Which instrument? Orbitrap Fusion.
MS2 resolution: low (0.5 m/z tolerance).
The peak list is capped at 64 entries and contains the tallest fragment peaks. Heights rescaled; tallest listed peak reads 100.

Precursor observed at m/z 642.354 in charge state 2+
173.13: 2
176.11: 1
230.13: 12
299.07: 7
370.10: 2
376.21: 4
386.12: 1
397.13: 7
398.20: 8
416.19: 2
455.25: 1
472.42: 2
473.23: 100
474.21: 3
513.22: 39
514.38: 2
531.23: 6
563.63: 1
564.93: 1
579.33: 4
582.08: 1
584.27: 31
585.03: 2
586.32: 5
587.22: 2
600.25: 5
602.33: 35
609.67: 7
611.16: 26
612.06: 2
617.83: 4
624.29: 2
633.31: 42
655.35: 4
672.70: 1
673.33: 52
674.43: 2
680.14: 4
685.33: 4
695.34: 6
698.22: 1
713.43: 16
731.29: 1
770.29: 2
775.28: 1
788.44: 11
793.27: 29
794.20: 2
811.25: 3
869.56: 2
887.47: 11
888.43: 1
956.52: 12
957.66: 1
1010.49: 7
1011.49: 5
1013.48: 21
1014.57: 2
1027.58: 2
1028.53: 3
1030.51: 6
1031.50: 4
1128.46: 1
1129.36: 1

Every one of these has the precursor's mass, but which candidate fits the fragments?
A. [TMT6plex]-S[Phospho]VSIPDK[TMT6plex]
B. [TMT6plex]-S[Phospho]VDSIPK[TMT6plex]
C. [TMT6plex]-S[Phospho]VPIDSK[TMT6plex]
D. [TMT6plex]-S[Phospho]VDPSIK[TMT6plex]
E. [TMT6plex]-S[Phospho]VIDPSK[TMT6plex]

Answer: B

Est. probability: 0.99
Marked peaks:
* 376.21 = y1
* 397.13 = b1
* 398.20 = b2-H3PO4
* 473.23 = y2
* 474.21 = y2 iso1
* 513.22 = b3-H3PO4
* 514.38 = b3-H3PO4 iso1
* 586.32 = y3
* 587.22 = y3 iso1
* 600.25 = b4-H3PO4
* 611.16 = b3
* 612.06 = b3 iso1
* 633.31 = prec-H2O^2
* 655.35 = y4-H2O
* 673.33 = y4
* 674.43 = y4 iso1
* 680.14 = b4-H2O
* 698.22 = b4
* 713.43 = b5-H3PO4
* 788.44 = y5
* 793.27 = b5-H2O
* 794.20 = b5-H2O iso1
* 811.25 = b5
* 887.47 = y6
* 888.43 = y6 iso1